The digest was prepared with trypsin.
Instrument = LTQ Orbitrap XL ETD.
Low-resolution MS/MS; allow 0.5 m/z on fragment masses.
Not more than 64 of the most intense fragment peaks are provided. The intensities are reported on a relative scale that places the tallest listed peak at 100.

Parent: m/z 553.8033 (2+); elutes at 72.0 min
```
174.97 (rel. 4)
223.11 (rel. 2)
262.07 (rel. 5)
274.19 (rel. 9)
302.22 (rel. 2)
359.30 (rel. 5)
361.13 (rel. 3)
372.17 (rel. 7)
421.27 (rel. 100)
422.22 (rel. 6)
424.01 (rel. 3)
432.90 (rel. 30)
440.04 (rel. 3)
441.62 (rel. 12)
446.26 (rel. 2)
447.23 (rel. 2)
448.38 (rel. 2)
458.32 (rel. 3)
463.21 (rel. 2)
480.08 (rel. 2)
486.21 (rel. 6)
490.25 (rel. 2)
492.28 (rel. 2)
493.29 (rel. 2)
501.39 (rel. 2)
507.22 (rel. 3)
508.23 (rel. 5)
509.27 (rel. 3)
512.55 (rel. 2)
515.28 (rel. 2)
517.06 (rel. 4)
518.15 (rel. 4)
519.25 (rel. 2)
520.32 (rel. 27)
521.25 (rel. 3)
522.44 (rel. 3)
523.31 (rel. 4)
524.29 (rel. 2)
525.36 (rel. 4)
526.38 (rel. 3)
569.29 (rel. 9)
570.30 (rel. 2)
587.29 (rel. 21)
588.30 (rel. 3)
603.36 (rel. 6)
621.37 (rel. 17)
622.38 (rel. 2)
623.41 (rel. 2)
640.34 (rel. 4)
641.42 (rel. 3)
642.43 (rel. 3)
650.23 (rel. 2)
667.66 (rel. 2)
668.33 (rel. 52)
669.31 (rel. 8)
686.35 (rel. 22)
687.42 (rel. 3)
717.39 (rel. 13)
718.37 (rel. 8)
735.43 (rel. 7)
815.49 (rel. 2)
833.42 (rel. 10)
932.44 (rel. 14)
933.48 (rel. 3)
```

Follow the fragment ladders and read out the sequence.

For the precursor at m/z 553.8033 in charge state 2+, the neutral mass is 1105.592 Da.

Beginning at water plus a proton (19.018), read the y ions from the C-terminus:
y1 174.97: +155.95 = R
y2 274.19: +99.22 = V
y3 421.27: +147.08 = F
y4 520.32: +99.05 = V
y5 621.37: +101.05 = T
y6 735.43: +114.06 = N
Step from the last y ion to MH+: 371.17 = a stretch that the mass alone does not identify

b-ion ladder, read starting at the N-terminus, from a single proton (1.007):
b? 372.17: +371.16 = a stretch that the mass alone does not identify
b? 486.21: +114.04 = N
b? 587.29: +101.08 = T
b? 686.35: +99.06 = V
b? 833.42: +147.07 = F
b? 932.44: +99.02 = V
Going from the last b ion to the whole peptide (MH+ minus water): 156.15 = R

Combined: <371.16>NTVFVR. These steps give only the mass of each gap.

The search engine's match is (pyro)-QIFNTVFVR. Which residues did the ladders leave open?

Gap 371.16 -> (pyro)-QIF (371.185)
Peptide mass: 1105.592 Da (calculated).

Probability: 99%
Annotated peaks:
y1 174.97
y2 274.19
y3 421.27
y4 520.32
y5 621.37
y6 735.43
y7 2+ 441.62
b3 372.17
b4 486.21
b5 587.29
b6 686.35
b7 833.42
b8 932.44
y5-H2O 603.36
y6-H2O 717.39
y7-H2O 2+ 432.90
b5-H2O 569.29
b6-H2O 668.33
b7-H2O 815.49
y3 13C 422.22
y4 13C 521.25
b5 13C 588.30
y5 13C 622.38
b6 13C 687.42
b8 13C 933.48